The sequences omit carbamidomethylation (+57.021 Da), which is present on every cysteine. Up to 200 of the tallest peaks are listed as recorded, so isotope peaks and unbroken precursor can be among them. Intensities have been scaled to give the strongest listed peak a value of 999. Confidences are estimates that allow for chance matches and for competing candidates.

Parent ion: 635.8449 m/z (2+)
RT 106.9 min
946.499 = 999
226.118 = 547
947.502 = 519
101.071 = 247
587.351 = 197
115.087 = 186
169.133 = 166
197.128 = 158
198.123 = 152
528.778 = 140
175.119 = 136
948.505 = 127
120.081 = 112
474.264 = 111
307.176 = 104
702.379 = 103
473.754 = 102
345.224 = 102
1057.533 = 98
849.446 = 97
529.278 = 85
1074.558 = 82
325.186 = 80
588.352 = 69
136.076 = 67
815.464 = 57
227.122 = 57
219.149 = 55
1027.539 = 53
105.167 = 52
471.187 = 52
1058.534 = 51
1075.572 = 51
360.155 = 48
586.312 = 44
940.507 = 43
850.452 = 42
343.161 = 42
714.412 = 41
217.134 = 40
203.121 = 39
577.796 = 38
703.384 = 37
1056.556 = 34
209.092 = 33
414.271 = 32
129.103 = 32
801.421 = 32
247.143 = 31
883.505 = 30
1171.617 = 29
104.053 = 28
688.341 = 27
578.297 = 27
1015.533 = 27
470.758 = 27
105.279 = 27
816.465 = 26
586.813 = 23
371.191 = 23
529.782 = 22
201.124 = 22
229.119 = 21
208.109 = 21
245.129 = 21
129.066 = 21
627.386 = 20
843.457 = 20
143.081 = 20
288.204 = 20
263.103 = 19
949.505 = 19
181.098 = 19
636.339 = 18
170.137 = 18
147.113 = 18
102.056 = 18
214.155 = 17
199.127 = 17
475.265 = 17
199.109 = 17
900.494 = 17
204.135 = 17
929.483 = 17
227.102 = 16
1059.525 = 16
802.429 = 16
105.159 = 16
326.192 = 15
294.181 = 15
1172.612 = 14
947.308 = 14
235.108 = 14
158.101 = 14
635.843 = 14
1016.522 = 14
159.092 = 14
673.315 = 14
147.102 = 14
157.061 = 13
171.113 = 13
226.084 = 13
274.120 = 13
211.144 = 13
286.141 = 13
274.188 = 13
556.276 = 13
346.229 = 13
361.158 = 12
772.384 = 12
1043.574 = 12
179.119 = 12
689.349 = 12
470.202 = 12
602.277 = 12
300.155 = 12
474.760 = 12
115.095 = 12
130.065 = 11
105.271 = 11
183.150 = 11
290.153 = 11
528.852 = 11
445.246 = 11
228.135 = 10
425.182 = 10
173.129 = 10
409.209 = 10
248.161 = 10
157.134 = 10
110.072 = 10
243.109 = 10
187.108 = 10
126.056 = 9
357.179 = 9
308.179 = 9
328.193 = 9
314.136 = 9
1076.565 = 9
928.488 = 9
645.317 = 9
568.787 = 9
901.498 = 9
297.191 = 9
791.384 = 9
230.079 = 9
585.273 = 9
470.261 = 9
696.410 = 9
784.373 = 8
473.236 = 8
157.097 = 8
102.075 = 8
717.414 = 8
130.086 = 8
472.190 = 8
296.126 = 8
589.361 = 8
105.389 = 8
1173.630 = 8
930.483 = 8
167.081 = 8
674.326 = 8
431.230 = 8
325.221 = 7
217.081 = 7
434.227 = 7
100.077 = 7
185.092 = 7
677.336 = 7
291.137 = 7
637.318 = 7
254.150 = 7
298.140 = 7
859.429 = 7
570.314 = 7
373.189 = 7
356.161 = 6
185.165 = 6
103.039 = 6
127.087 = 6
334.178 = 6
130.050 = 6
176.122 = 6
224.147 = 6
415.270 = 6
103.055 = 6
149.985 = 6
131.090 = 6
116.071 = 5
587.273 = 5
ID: VPQPFDIEAVR, very strong
Elemental formula: C58H91N15O17; Calculated mass: 1269.6717 Da; Matched intensity: 71%; Cleavages seen: 10 of 10; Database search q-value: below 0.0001
Fragment assignments:
mz,ion
175.119,y1 +R
274.188,y2 +V
345.224,y3 +A
474.264,y4 +E
587.351,y5 +I
294.181,y5^2+
702.379,y6 +D
849.446,y7 +F
946.499,y8 +P
473.754,y8^2+
1074.558,y9 +Q
1171.617,y10 +P
586.312,y10^2+
197.128,b2 +VP
325.186,b3 +Q
928.488,y8-H2O
1056.556,y9-H2O
1057.533,y9-NH3
528.778,y9-H2O^2+
577.796,y10-NH3^2+
179.119,b2-H2O
307.176,b3-H2O
169.133,a2
297.191,a3
635.843,precursor^2+
171.113,internal-AV
198.123,internal-PQ-CO
201.124,internal-DI-CO
217.134,internal-PF-CO
226.118,internal-PQ
229.119,internal-DI
235.108,internal-FD-CO
245.129,internal-PF
263.103,internal-FD
300.155,internal-EAV
360.155,internal-PFD
373.189,internal-QPF
473.236,internal-PFDI
673.315,internal-PFDIEA
101.071,imm. Q
102.056,imm. E
120.081,imm. F
102.075,imm. Q isotope
170.137,a2 isotope
176.122,y1 isotope
199.127,internal-PQ-CO isotope
227.122,internal-PQ isotope
308.179,b3-H2O isotope
326.192,b3 isotope
346.229,y3 isotope
361.158,internal-PFD isotope
475.265,y4 isotope
529.278,y9-H2O^2+ isotope
529.782,y9-H2O^2+ 2nd isotope
578.297,y10-NH3^2+ isotope
586.813,y10^2+ isotope
588.352,y5 isotope
636.339,precursor^2+ isotope
703.384,y6 isotope
850.452,y7 isotope
947.502,y8 isotope
948.505,y8 2nd isotope
949.505,y8 3rd isotope
1058.534,y9-NH3 isotope
1172.612,y10 isotope
Looks chimeric with: AAIDVICNPLGK, charge 2, m/z 635.85; its peaks: b2 143.081, y1 147.113, y2 204.135, b4 371.191, y4 414.271, b5 470.261, y6 688.341, y8 900.494

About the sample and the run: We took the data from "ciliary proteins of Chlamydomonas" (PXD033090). The sample was sourced from Chlamydomonas reinhardtii. The sample: strain: 21gr (CC-1690, mt+); genotype: wild type; material: cilia. Cleavage enzyme: trypsin. Acquired on Q Exactive HF with HCD.